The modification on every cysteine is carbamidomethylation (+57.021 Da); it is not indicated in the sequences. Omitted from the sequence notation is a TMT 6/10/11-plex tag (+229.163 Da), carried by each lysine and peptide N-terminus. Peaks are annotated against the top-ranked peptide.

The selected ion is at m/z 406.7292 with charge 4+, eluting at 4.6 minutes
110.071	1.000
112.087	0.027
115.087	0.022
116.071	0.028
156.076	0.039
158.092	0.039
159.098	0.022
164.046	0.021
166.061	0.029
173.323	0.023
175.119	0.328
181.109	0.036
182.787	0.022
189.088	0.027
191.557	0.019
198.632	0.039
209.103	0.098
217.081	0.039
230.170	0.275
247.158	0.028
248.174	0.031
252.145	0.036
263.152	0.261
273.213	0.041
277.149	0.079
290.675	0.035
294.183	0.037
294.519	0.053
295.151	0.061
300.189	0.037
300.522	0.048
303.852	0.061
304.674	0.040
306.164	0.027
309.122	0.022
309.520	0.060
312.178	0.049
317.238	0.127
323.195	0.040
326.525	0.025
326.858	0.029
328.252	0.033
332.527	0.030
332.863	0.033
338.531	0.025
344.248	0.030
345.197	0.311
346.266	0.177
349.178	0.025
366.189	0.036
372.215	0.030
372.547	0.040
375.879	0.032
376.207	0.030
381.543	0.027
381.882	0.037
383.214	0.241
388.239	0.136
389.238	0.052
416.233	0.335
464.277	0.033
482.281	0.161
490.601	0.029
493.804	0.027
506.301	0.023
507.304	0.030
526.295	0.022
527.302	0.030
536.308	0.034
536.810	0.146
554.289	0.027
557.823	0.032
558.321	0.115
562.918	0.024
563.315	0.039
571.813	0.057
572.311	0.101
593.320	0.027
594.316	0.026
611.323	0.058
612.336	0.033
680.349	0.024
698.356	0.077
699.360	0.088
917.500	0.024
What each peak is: {"imm(H)": 110.071, "imm(R-NH3)": 112.087, "y1-NH3": 158.092, "y1": 175.119, "int. AH-CO": 181.109, "int. SE-CO": 189.088, "int. AH": 209.103, "int. SE": 217.081, "cleaved tag": 230.170, "y2-NH3": 295.151, "y5²⁺": 306.164, "b4³⁺": 309.520, "y2": 312.178, "b5³⁺": 338.531, "b1": 345.197, "y3-NH3": 366.189, "b6³⁺": 381.543, "b6³⁺+i": 381.882, "y3": 383.214, "a2": 388.239, "b2": 416.233, "y4": 482.281, "b6²⁺": 571.813, "y5-H2O": 593.320, "y5": 611.323, "b7-H2O²⁺": 612.336, "y6-H2O": 680.349, "y6": 698.356}
Sequence: DAH(+15.99)KSEVAHR
Reliability: 0.75
Also possible: -
Neutral mass: 1622.888 Da

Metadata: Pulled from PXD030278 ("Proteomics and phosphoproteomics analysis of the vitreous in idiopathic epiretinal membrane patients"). organism=Homo sapiens. Sample conditions: material: vitreous humor. Digested with trypsin. Mass spectrometer: Orbitrap Exploris 480. Fragmentation method: HCD.